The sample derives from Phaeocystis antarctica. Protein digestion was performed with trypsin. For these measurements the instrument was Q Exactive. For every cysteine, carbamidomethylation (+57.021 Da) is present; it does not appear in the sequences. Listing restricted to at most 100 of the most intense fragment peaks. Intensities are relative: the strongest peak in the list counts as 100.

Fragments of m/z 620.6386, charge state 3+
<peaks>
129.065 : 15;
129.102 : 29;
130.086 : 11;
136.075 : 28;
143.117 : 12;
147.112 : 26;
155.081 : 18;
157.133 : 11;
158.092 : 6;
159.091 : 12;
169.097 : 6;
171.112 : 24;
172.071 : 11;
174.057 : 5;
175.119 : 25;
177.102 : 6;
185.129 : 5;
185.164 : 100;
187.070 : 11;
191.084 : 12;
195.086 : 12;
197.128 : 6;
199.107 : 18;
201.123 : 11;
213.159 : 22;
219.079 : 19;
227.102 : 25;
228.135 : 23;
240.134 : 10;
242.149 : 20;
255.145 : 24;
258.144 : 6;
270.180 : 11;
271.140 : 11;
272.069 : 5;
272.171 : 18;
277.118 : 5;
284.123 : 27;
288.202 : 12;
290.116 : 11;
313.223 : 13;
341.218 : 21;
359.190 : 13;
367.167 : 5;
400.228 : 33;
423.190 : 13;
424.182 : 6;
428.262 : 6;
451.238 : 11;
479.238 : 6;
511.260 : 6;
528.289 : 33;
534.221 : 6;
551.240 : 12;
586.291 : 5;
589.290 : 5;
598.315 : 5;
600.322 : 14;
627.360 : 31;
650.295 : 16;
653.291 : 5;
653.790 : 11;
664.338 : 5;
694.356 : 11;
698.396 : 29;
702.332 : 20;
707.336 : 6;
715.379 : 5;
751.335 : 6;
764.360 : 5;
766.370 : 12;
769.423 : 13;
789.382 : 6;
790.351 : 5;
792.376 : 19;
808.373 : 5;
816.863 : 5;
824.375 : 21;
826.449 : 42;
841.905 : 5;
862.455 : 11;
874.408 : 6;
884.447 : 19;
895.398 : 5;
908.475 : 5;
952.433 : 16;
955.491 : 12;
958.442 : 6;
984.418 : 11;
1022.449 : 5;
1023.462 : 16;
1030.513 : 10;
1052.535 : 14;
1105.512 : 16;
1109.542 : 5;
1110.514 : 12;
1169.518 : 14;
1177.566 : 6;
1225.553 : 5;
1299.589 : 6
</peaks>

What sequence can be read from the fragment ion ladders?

The precursor at m/z 620.6386, charge 3+, has a neutral mass of 1858.894 Da.

y series from the C-terminal end, starting value H2O + H+ (19.018):
y1 175.119: +156.101 = R
y2 272.171: +97.052 = P
y ion 400.228: +128.057 = a gap that fits Q, or A + G (order open)
y ion 528.289: +128.061 = Q
y ion 627.360: +99.071 = V
y ion 698.396: +71.036 = A
y ion 769.423: +71.027 = A
y ion 826.449: +57.026 = G
y ion 955.491: +129.042 = E
y ion 1052.535: +97.044 = P
Step from the final y ion to the whole peptide (MH+): 807.37 = an open gap

b series, read from the N-terminus, beginning at a proton (1.007):
b2 219.079: +218.072 = a gap that fits A + M(+15.99), or M + S (order open)
b3 290.116: +71.037 = A
b ion 650.295: +360.179 = an open gap
b ion 751.335: +101.040 = T
b ion 808.373: +57.038 = G

Together the steps give [218.072 Da]A[360.179 Da]TGPEGAAVQ[128.057 Da]PR, with each open stretch written as its mass.

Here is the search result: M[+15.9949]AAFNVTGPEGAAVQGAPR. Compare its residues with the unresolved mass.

Gap 218.072 -> M[+15.9949]A (218.073)
Gap 360.179 -> FNV (360.180)
Gap 128.057 -> GA (128.059)
The whole peptide comes to 1858.900 Da, against 1858.894 measured.

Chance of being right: 99%
Labelled peaks: 155.08 (b2-CH4SO) | 158.09 (y1-NH3) | 175.12 (y1) | 191.08 (a2) | 219.08 (b2) | 240.13 (internal-VTG-H2O) | 242.15 (internal-AAV) | 255.15 (y2-NH3) | 258.14 (internal-VTG) | 272.17 (y2) | 284.12 (internal-GPE) | 290.12 (b3) | 400.23 (y4) | 511.26 (y5-NH3) | 528.29 (y5) | 627.36 (y6) | 650.30 (b6) | 698.40 (y7) | 751.34 (b7) | 769.42 (y8) | 790.35 (b8-H2O) | 808.37 (b8) | 826.45 (y9) | 955.49 (y10) | 1052.54 (y11)